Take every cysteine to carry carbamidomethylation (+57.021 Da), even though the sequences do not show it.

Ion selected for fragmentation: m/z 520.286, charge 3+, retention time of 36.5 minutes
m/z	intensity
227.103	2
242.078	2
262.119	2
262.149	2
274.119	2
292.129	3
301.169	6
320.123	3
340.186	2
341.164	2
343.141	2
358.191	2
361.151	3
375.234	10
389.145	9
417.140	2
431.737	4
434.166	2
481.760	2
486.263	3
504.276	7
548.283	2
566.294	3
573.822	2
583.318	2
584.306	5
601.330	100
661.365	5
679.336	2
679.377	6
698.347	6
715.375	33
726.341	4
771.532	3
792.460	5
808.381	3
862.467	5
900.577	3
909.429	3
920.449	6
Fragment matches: 481.760: y9++ | 573.822: y11++
Hits:
- GVQQAISSAAAFRPR (confidence 60%)
Looks chimeric with: HEVLSLLVK [z=2] - 566.294: b5+ | 679.377: b6+ | 771.532: y7+ | 792.460: b7+ | 900.577: y8+

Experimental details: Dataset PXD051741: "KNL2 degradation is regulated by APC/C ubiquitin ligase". The origin of the sample is Arabidopsis thaliana. Recorded for this sample: extract: IgG bead affinity purification, in-gel tryptic digest. Protein digestion was performed with trypsin. Acquired on maXis.